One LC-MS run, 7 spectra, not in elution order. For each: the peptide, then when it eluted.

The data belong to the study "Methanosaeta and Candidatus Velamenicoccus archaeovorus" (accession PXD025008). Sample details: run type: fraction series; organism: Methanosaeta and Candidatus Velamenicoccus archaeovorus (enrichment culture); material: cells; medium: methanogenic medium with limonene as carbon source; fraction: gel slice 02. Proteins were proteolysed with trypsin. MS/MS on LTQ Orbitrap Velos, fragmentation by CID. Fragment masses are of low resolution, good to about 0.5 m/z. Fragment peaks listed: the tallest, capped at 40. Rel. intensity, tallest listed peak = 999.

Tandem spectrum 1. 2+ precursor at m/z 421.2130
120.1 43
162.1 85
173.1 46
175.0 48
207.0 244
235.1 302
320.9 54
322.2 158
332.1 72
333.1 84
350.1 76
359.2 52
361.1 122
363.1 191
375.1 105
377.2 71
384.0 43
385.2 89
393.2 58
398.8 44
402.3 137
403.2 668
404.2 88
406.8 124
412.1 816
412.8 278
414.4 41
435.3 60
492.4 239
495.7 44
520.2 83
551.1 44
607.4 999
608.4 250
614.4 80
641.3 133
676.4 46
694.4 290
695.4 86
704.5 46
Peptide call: FSDGIFR 99%
Interpreted peaks:
y1	175.0
a2	207.0
b2	235.1
y2	322.2
b3-H2O	332.1
b3-NH3	333.1
b3	350.1
precursor-H2O 2+	412.1
y3	435.3
y4	492.4
b5	520.2
y5	607.4
y5 isotope	608.4
y6-H2O	676.4
y6	694.4
y6 isotope	695.4
RT (min): 40.0

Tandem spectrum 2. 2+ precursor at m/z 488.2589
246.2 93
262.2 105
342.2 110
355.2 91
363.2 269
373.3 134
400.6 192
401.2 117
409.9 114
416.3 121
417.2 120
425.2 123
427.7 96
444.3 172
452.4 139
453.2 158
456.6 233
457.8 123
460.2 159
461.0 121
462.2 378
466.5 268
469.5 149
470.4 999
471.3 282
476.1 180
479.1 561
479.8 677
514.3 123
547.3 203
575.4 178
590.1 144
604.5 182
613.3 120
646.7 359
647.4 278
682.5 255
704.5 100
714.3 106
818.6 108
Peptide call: AAEELVTSR 99%
Interpreted peaks:
y2	262.2
y3	363.2
b4	401.2
y4	462.2
precursor-H2O 2+	479.1
b5	514.3
y5	575.4
b6	613.3
y6	704.5
b7	714.3
RT (min): 22.0

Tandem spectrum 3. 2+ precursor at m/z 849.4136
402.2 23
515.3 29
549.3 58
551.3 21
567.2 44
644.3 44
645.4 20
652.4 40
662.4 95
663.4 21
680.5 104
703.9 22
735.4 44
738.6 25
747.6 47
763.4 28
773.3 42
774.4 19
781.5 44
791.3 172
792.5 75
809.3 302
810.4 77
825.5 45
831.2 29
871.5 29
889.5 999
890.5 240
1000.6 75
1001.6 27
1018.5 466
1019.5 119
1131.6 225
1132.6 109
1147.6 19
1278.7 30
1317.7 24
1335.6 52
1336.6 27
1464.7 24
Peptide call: GFSAGFIEPGPSGLM[Oxidation]SK 99%
Interpreted peaks:
b5-H2O	402.2
b6-H2O	549.3
y5	551.3
b6	567.2
a7	652.4
b7-H2O	662.4
b7-H2O isotope	663.4
b7	680.5
y14 2+	703.9
y7	735.4
y15 2+	747.6
a8	781.5
b8-H2O	791.3
b8	809.3
b8 isotope	810.4
y9-H2O	871.5
y9	889.5
y9 isotope	890.5
y10-H2O	1000.6
y10	1018.5
y10 isotope	1019.5
y11	1131.6
y11 isotope	1132.6
b12	1147.6
y12	1278.7
y13	1335.6
y13 isotope	1336.6
b15	1464.7
RT (min): 51.8

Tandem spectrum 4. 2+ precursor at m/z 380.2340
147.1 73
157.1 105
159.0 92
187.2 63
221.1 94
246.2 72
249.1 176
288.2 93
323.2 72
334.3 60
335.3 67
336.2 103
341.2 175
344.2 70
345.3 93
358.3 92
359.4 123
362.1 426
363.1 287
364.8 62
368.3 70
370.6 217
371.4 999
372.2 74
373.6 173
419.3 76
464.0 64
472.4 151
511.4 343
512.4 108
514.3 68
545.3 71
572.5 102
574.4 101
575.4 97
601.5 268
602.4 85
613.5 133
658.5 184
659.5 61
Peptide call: TGEIIVK 99%
Interpreted peaks:
y1	147.1
b2	159.0
y2	246.2
b3	288.2
y3	359.4
precursor-H2O 2+	371.4
y4	472.4
b5	514.3
y5	601.5
y5 isotope	602.4
b6	613.5
y6	658.5
y6 isotope	659.5
RT (min): 19.7

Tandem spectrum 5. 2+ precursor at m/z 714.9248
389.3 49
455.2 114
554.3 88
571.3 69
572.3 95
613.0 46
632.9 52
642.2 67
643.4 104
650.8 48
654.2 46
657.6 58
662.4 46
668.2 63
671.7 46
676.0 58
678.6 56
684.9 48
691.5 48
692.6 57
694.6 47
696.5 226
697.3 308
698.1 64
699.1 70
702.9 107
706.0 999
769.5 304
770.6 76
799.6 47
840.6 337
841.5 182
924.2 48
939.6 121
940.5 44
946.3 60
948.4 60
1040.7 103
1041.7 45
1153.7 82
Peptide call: QFLTVAPTTLPIK 99%
Interpreted peaks:
b3	389.3
y5-NH3	554.3
b5-NH3	572.3
b6-NH3	643.4
precursor-H2O 2+	706.0
y7	769.5
y7 isotope	770.6
y8	840.6
y9	939.6
y9 isotope	940.5
y10	1040.7
y10 isotope	1041.7
y11	1153.7
RT (min): 56.7

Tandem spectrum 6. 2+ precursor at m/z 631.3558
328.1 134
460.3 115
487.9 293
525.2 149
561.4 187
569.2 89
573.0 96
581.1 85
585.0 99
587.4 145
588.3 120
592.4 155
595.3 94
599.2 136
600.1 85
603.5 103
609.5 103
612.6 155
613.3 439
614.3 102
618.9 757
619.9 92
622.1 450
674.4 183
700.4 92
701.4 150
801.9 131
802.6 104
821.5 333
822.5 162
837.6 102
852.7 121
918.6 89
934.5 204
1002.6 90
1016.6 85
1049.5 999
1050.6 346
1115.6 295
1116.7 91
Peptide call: IVDLM[Oxidation]LTEALK 99%
Interpreted peaks:
b3	328.1
y4	460.3
y9 2+	525.2
y5	561.4
precursor-H2O 2+	622.1
y6	674.4
b6	701.4
y7	821.5
y7 isotope	822.5
y8	934.5
b9	1002.6
y9	1049.5
y9 isotope	1050.6
b10	1115.6
b10 isotope	1116.7
RT (min): 55.3

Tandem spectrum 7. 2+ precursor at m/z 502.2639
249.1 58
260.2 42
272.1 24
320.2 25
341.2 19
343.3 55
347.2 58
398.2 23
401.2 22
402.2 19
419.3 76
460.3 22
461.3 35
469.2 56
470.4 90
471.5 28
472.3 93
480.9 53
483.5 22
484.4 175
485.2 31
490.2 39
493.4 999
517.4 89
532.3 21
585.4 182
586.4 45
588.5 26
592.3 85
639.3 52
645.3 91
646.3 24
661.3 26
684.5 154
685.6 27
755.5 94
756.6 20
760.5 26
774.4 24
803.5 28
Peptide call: M[Oxidation]TAVLEAPR 99%
Interpreted peaks:
y2	272.1
b3	320.2
y3	343.3
b4-H2O	401.2
b4	419.3
y4	472.3
precursor-H2O 2+	493.4
b5	532.3
y5	585.4
y5 isotope	586.4
b6	661.3
y6	684.5
y6 isotope	685.6
y7	755.5
y7 isotope	756.6
RT (min): 24.3